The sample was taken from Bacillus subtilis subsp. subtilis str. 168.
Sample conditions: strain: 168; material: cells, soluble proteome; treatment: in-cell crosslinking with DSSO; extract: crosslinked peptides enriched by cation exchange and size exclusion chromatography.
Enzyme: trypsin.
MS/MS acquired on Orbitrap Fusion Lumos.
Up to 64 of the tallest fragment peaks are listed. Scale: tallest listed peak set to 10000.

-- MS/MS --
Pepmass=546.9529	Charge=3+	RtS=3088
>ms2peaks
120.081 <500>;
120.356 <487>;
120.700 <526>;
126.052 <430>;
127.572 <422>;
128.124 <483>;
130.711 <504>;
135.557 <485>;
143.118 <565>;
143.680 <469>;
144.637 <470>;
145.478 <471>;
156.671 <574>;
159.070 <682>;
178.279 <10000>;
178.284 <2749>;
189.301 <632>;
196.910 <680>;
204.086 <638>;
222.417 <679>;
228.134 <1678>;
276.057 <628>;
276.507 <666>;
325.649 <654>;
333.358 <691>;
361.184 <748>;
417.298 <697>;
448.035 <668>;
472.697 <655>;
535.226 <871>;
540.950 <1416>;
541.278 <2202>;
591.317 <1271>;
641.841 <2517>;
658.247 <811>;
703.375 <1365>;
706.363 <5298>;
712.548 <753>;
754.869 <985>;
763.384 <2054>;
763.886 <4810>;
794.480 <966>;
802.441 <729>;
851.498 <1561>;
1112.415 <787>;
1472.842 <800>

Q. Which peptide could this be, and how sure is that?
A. LNETIEHVTQLADR (confident)

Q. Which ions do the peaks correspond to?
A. 228.13 b2, 361.18 y3, 540.95 precursor-H2O 3+, 541.28 precursor-NH3 3+, 591.32 y10 2+, 641.84 y11 2+, 703.38 y6, 706.36 y12 2+, 754.87 y13-NH3 2+, 763.38 y13 2+, 802.44 y7

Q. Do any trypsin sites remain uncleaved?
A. None were missed.